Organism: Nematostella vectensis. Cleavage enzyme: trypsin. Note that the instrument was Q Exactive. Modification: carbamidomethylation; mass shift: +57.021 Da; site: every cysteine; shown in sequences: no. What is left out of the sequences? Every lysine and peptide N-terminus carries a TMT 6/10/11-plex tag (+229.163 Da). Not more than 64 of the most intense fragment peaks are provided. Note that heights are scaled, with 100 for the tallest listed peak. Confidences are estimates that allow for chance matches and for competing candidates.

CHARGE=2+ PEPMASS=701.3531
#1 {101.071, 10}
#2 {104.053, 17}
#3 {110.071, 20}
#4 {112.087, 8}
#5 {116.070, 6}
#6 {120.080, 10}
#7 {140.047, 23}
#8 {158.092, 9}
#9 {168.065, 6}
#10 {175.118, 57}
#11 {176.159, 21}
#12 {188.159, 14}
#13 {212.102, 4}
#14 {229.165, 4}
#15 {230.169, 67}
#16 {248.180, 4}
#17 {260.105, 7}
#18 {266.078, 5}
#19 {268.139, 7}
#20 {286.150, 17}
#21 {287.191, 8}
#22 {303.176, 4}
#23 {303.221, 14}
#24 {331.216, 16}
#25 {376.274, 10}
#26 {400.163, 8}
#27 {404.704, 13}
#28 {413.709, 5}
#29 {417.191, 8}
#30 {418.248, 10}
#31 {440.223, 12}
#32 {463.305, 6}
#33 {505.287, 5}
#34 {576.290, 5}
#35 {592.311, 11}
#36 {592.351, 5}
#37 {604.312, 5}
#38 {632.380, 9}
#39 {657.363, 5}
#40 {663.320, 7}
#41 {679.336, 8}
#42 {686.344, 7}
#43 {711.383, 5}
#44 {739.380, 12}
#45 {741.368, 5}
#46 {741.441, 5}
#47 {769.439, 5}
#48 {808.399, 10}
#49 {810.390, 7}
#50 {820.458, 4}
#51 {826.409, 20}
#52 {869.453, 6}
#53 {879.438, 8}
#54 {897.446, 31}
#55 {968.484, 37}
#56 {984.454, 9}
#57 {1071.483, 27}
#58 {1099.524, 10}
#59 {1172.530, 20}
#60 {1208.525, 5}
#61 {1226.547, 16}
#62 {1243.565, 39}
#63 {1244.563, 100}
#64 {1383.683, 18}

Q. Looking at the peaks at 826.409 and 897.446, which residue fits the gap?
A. Difference 71.037, in line with alanine (A) (residue mass 71.037).

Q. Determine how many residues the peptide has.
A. Length: 11 residues.

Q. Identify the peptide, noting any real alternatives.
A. TSSSFSAAMQR
Conf.: 99%
Close rivals: none

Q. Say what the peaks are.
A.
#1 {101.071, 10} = immonium Q
#2 {104.053, 17} = immonium M
#3 {110.071, 20} = unknown
#4 {112.087, 8} = immonium R-NH3
#5 {116.070, 6} = unknown
#6 {120.080, 10} = immonium F
#7 {140.047, 23} = unknown
#8 {158.092, 9} = y1-NH3
#9 {168.065, 6} = unknown
#10 {175.118, 57} = y1
#11 {176.159, 21} = unknown
#12 {188.159, 14} = unknown
#13 {212.102, 4} = unknown
#14 {229.165, 4} = unknown
#15 {230.169, 67} = intact tag
#16 {248.180, 4} = unknown
#17 {260.105, 7} = internal-MQ
#18 {266.078, 5} = unknown
#19 {268.139, 7} = unknown
#20 {286.150, 17} = y2-NH3
#21 {287.191, 8} = unknown
#22 {303.176, 4} = y2
#23 {303.221, 14} = a1
#24 {331.216, 16} = b1
#25 {376.274, 10} = unknown
#26 {400.163, 8} = unknown
#27 {404.704, 13} = unknown
#28 {413.709, 5} = unknown
#29 {417.191, 8} = y3-NH3
#30 {418.248, 10} = b2
#31 {440.223, 12} = unknown
#32 {463.305, 6} = unknown
#33 {505.287, 5} = unknown
#34 {576.290, 5} = y5
#35 {592.311, 11} = b4
#36 {592.351, 5} = unknown
#37 {604.312, 5} = unknown
#38 {632.380, 9} = unknown
#39 {657.363, 5} = unknown
#40 {663.320, 7} = y6
#41 {679.336, 8} = unknown
#42 {686.344, 7} = unknown
#43 {711.383, 5} = a5
#44 {739.380, 12} = b5
#45 {741.368, 5} = unknown
#46 {741.441, 5} = unknown
#47 {769.439, 5} = unknown
#48 {808.399, 10} = b6-H2O
#49 {810.390, 7} = y7
#50 {820.458, 4} = unknown
#51 {826.409, 20} = b6
#52 {869.453, 6} = a7
#53 {879.438, 8} = b7-H2O
#54 {897.446, 31} = b7
#55 {968.484, 37} = b8
#56 {984.454, 9} = y9
#57 {1071.483, 27} = y10
#58 {1099.524, 10} = b9
#59 {1172.530, 20} = unknown
#60 {1208.525, 5} = unknown
#61 {1226.547, 16} = unknown
#62 {1243.565, 39} = unknown
#63 {1244.563, 100} = unknown
#64 {1383.683, 18} = unknown

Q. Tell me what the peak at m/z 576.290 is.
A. The annotation at m/z 576.290 is y5, which stands for the last 5 residues (AAMQR), charge 1+.